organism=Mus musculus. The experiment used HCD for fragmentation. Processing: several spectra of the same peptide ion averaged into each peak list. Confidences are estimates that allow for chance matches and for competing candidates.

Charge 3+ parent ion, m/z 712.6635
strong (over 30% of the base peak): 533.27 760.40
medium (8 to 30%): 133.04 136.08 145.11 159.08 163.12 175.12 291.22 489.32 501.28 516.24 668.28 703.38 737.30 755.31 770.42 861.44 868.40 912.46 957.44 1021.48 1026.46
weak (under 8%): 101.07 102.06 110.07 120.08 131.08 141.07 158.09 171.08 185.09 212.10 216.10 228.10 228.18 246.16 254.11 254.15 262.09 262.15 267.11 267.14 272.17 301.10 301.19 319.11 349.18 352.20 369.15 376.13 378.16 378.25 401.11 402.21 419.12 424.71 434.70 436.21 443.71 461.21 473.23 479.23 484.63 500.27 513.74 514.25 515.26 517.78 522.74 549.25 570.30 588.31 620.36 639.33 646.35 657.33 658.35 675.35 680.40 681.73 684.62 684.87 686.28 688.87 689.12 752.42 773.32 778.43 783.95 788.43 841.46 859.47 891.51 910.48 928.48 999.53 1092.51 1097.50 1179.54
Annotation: [(175.12, "y1"), (262.15, "y2"), (349.18, "y3"), (436.21, "y4"), (533.27, "y5"), (267.14, "y5 2+"), (646.35, "y6"), (703.38, "y7"), (760.40, "y8"), (861.44, "y9"), (1021.48, "y10"), (1092.51, "y11"), (1179.54, "y12"), (246.16, "b1"), (773.32, "b6"), (957.44, "b8"), (158.09, "y1-NH3"), (515.26, "y5-H2O"), (516.24, "y5-NH3"), (402.21, "b3-H3PO4"), (501.28, "b4-H3PO4"), (588.31, "b5-H3PO4"), (668.28, "b5-H2O"), (675.35, "b6-H3PO4"), (755.31, "b6-H2O"), (788.43, "b7-H3PO4"), (868.40, "b7-H2O"), (859.47, "b8-H3PO4"), (1026.46, "b9-H2O"), (1097.50, "b10-H2O"), (131.08, "internal AS-CO"), (141.07, "internal AS-H2O"), (159.08, "internal AS"), (185.09, "internal PS"), (216.10, "internal TGG"), (262.09, "internal C(cam)T"), (301.10, "internal SAC(cam)-H2O"), (319.11, "internal SAC(cam)"), (376.13, "internal C(cam)TGG"), (133.04, "immonium C(cam)"), (145.11, "cleaved tag")]
Proposed sequence: (itraq4)-TSS(ph)VSSLASAC(cam)TGGIPSSSR [0.75]; (itraq4)-TS(ph)SVSSLASAC(cam)TGGIPSSSR [0.20]
The fragments leave the site open.
Protein: Nuclear envelope pore membrane protein POM 121 (Pom121, Q8K3Z9)
Location: 365-384
Protein's organism: Mus musculus